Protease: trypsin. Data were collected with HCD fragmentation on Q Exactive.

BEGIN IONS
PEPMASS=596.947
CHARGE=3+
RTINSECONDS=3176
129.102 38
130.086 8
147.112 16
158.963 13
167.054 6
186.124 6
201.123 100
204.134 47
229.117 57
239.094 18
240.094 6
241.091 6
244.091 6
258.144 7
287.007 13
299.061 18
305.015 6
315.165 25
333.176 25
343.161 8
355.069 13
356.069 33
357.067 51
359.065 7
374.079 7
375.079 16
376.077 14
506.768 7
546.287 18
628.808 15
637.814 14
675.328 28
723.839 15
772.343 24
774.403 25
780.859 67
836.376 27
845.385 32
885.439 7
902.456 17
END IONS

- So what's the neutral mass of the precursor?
  1787.819 Da, obtained as 3 × (m/z − 1.00728).

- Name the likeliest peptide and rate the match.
  VENGDEN(+0.98)KQVENVEGK [fairly high]

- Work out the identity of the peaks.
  {"y1": 147.112, "y2": 204.134, "y3": 333.176, "y5": 546.287, "y6": 675.328, "y7": 774.403, "y8": 902.456, "y11^2+": 637.814, "y13^2+": 723.839, "y14^2+": 780.859, "y15^2+": 845.385, "b2": 229.117, "b3": 343.161, "y1-H2O": 129.102, "y1-NH3": 130.086, "y2-H2O": 186.124, "y11-H2O^2+": 628.808, "y14-NH3^2+": 772.343, "y15-H2O^2+": 836.376, "a2": 201.123, "a3": 315.165, "internal EN": 244.091}

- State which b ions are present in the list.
  b2 and b3.

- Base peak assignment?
  The peak at m/z 201.123 belongs to a2, i.e. the first 2 residues (VE), charge 1+, minus CO.